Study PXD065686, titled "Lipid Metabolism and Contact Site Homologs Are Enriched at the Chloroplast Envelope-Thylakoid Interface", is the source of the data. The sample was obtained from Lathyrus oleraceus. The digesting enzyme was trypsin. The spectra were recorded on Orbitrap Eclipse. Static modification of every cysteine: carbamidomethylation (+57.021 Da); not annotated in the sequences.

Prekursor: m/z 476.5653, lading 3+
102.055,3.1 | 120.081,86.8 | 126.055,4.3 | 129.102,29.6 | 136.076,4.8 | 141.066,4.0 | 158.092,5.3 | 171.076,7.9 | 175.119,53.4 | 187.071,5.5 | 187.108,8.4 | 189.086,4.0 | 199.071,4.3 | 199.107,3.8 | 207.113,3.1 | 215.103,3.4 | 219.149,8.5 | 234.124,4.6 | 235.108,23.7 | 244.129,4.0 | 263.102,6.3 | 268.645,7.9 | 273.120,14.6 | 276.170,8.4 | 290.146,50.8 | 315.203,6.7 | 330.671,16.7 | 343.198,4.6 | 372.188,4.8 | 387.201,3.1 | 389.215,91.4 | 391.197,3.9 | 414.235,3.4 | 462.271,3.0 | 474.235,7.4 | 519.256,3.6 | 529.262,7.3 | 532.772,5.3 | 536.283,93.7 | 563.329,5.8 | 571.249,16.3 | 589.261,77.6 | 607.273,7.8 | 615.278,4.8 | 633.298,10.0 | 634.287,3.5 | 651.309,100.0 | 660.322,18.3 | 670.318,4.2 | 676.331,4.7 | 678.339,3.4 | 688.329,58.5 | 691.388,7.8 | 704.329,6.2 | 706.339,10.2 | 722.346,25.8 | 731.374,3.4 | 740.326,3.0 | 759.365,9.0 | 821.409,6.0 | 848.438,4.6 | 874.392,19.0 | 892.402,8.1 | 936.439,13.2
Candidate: ESFKDVADFVDR (0.99)
PTMs: none
Formula: C63H94N16O22
Organism: Pisum sativum
Observed mass: 1426.674 Da
Order not fixed by the main ion series: E1-F3
Ions assigned: 175.12 [y1]; 290.15 [y2]; 389.22 [y3]; 536.28 [y4]; 268.65 [y4^2+]; 651.31 [y5]; 722.35 [y6]; 821.41 [y7]; 936.44 [y8]; 532.77 [y9^2+]; 607.27 [b5]; 706.34 [b6]; 892.40 [b8]; 158.09 [y1-17]; 273.12 [y2-17]; 372.19 [y3-17]; 519.26 [y4-17]; 633.30 [y5-18]; 634.29 [y5-17]; 704.33 [y6-18]; 199.07 [b2-18]; 474.24 [b4-18]; 589.26 [b5-18]; 688.33 [b6-18]; 759.37 [b7-18]; 874.39 [b8-18]; 102.06 [a1]; 189.09 [a2]; 187.07 [int(AD)]; 187.11 [int(DV-28)]; 207.11 [int(SF-28)]; 215.10 [int(DV)]; 235.11 [int(SF)]; 244.13 [int(KD)]; 263.10 [int(DF)]; 276.17 [int(FK)]; 343.20 [int(KDV)]; 391.20 [int(FKD)]; 414.24 [int(KDVA)]; 120.08 [imm F]